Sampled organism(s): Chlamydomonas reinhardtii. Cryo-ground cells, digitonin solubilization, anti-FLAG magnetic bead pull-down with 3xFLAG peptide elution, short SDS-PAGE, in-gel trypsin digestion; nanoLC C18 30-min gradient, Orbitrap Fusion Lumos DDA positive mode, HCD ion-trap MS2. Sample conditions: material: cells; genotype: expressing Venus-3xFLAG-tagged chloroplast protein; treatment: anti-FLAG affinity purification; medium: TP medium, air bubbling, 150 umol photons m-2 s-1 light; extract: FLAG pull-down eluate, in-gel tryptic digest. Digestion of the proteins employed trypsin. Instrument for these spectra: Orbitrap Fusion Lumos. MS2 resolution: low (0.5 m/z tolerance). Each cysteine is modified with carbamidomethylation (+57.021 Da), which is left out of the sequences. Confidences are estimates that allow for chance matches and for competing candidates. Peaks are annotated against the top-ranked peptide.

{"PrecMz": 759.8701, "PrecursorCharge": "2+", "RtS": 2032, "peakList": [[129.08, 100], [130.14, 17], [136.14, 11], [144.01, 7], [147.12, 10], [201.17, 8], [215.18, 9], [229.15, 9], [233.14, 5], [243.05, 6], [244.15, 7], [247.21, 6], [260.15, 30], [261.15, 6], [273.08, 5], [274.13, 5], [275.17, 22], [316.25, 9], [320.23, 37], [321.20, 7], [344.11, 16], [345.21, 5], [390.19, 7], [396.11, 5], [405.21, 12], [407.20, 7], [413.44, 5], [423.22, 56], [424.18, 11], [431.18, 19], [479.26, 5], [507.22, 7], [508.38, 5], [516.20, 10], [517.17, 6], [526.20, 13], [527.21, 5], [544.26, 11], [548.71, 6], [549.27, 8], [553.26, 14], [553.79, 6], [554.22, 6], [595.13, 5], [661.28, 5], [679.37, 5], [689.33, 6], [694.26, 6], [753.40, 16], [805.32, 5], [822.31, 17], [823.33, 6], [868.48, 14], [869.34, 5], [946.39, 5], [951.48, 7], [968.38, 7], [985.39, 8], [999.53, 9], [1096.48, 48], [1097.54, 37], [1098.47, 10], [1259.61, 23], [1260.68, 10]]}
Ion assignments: y1 +K (147.12); y2 +K (275.17); y3 +D (390.19); y4 +Y (553.26); y6 +SI (753.40); y7 +D (868.48); y8 +M (999.53); y9 +P (1096.48); y9(2+) (549.27); y10 +Y (1259.61); b2 +MK (260.15); b3 +Y (423.22); y1-H2O (129.08); b2-NH3 (243.05); b3-H2O (405.21); imm Y (136.14); b3 M+1 (424.18); y7 M+1 (869.34); y9 M+1 (1097.54); y10 M+1 (1260.68)
Shortlist:
  MKYPMDSIYDKK: confident, 99%
Modifications: none
Molecular formula: C68H107N15O20S2
Theoretical neutral mass: 1517.7258 Da
Mass error: -0.1 ppm
Intensity explained: 55%
Bond coverage: 9 of 11
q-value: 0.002
Order not shown by the fragments: M1-K2, S7-I8